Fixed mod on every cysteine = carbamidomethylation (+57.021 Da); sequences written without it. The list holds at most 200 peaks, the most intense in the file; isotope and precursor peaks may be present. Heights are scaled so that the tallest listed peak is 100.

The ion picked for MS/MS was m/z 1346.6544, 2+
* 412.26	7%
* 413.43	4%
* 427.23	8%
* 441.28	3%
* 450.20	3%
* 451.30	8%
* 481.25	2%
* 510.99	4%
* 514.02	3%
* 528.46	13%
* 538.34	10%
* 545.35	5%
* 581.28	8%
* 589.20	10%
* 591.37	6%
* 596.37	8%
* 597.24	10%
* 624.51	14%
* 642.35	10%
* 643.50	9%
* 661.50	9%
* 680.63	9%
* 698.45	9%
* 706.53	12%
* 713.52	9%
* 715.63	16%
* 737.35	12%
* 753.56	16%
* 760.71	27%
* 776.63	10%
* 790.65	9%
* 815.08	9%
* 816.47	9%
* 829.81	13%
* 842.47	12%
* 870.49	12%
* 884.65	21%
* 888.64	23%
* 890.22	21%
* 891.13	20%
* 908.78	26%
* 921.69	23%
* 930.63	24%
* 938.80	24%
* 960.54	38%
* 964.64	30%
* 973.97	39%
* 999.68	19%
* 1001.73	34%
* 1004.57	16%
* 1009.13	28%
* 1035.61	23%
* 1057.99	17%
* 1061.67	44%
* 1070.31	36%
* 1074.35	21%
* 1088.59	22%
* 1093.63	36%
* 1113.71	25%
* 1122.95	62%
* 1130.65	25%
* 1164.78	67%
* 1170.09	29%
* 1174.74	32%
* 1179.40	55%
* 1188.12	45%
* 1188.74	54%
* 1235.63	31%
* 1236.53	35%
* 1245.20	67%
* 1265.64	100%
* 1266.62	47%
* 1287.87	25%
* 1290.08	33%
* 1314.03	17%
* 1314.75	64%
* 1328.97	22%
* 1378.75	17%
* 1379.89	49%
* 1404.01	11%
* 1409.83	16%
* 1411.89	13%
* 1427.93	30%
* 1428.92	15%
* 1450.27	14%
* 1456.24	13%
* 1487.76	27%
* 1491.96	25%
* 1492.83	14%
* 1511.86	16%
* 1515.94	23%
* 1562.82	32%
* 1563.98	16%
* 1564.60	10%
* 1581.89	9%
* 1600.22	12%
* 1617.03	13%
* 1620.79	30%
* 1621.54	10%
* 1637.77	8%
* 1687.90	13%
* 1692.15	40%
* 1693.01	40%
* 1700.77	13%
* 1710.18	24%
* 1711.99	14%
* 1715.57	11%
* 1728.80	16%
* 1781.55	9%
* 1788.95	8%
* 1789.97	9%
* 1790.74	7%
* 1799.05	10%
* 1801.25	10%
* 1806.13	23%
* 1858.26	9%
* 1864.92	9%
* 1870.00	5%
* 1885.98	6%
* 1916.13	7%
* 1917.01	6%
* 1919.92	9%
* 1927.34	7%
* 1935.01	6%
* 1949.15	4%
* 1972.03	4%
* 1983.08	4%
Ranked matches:
  VEISDESQIEALLTAEK(+8.01)YSEMIGE	50%
  VEISDESQLEALLTAEK(+8.01)YSEMIGE	50%
Leucine and isoleucine cannot be told apart here.
Identified fragments (best match):
760.71  b7
870.49  b8-H2O
888.64  b8
964.64  y8
1001.73  b9
1093.63  y9
1113.71  b10-NH3
1122.95  b20^2+
1130.65  b10
1164.78  y10
1265.64  y11
1266.62  y11 M+1
1314.75  b12
1378.75  y12
1409.83  b13-H2O
1427.93  b13
1428.92  b13 M+1
1491.96  y13
1492.83  y13 M+1
1511.86  b14-NH3
1562.82  y14
1563.98  y14 M+1
1581.89  b15-H2O
1692.15  y15
1693.01  y15 M+1
1711.99  b16-NH3
1916.13  y17-NH3
1917.01  y17-NH3 M+1

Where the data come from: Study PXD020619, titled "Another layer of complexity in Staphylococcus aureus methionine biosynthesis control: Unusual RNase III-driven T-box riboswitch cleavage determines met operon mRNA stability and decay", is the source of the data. The biological material was derived from Staphylococcus aureus subsp. aureus str. Newman. The sample: strain: Newman; material: cells; medium: chemically defined medium without methionine; treatment: methionine addition after methionine deprivation; dose: 10 mM methionine. Proteins were subjected to digestion with trypsin. Fragment m/z values are accurate only to about 0.5.